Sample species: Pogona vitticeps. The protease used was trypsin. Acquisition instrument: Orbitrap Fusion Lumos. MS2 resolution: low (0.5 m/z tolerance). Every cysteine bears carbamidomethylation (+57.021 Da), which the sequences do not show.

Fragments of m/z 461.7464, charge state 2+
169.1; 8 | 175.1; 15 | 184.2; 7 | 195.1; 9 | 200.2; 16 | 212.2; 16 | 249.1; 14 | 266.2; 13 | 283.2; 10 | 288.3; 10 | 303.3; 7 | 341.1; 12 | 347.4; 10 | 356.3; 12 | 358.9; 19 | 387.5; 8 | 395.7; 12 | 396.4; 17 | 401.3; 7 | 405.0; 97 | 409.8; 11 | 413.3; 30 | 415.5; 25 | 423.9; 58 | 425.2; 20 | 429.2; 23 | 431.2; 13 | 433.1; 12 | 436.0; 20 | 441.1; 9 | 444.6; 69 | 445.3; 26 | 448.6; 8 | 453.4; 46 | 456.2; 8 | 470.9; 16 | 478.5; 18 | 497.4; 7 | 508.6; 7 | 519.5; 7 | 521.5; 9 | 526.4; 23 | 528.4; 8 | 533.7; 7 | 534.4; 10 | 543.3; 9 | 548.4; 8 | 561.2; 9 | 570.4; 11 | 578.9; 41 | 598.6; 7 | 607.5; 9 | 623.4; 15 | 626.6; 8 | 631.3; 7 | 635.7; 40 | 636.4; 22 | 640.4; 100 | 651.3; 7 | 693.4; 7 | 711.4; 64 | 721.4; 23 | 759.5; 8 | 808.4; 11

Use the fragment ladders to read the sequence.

For the precursor at m/z 461.7464 in charge state 2+, the neutral mass is 921.478 Da.

y series, C-terminal residue first, counted from water plus a proton (19.018):
y1 175.1: +156.1 = R
y2 288.3: +113.2 = L/I
y3 425.2: +136.9 = H
y4 526.4: +101.2 = T
y5 640.4: +114.0 = N
y6 711.4: +71.0 = A
y7 808.4: +97.0 = P
Going from the last y ion to the whole peptide (MH+): 114.1 = N

Beginning at a proton (1.007), read the b ions from the N-terminus:
b2 212.2: +211.2 = maybe N + P; order not shown
b3 283.2: +71.0 = A

The match is the peptide NPANTHLR. Its calculated mass is 921.478 Da. The masses do not tell L from I, so that choice is not read from the ladders.

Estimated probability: 0.99
Annotation: y_1 at 175.1; y_2 at 288.3; y_3 at 425.2; y_4 at 526.4; y_5 at 640.4; y_6 at 711.4; y_6++ at 356.3; y_7 at 808.4; y_7++ at 405.0; b_2 at 212.2; b_3 at 283.2; y_6-H2O at 693.4; b_2-NH3 at 195.1; b_3-NH3 at 266.2; a_2 at 184.2